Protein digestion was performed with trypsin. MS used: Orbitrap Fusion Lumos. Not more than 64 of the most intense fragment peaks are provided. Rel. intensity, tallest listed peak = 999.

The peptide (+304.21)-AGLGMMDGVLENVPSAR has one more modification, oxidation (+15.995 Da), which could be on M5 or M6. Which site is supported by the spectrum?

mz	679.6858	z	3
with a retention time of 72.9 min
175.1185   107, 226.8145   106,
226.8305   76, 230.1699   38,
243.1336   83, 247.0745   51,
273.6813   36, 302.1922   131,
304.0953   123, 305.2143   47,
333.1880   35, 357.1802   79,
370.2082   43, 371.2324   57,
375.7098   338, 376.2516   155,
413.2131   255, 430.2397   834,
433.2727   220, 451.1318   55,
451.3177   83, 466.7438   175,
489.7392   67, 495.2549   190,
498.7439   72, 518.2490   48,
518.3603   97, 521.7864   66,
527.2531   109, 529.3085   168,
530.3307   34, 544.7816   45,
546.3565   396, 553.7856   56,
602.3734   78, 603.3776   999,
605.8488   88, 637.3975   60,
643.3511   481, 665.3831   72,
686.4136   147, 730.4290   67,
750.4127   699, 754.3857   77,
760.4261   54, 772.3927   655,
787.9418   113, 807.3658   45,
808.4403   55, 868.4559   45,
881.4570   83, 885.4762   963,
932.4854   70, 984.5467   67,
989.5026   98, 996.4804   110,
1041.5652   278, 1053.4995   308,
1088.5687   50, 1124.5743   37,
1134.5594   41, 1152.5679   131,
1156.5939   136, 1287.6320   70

It sits on M5: (+304.21)-AGLGM(+15.99)MDGVLENVPSAR. A modification at M5 accounts for b5 at 750.4127 and y12 at 1287.6320, whereas one at M6 does not.

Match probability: 0.99
Assigned peaks: 175.1185 (y1); 243.1336 (int LE); 247.0745 (int MD); 304.0953 (int MDG); 305.2143 (cleaved tag); 333.1880 (y3); 376.2516 (b1); 413.2131 (y4-NH3); 430.2397 (y4); 433.2727 (b2); 451.1318 (int GM(+15.99)MD); 518.3603 (a3); 529.3085 (y5); 546.3565 (b3); 603.3776 (b4); 643.3511 (y6); 686.4136 (b5-CH4SO); 750.4127 (b5); 754.3857 (y7-H2O); 772.3927 (y7); 868.4559 (y8-NH3); 881.4570 (b6); 885.4762 (y8); 932.4854 (b7-CH4SO); 984.5467 (y9); 989.5026 (b8-CH4SO); 996.4804 (b7); 1041.5652 (y10); 1053.4995 (b8); 1088.5687 (b9-CH4SO); 1124.5743 (a9); 1134.5594 (b9-H2O); 1152.5679 (b9); 1156.5939 (y11); 1287.6320 (y12)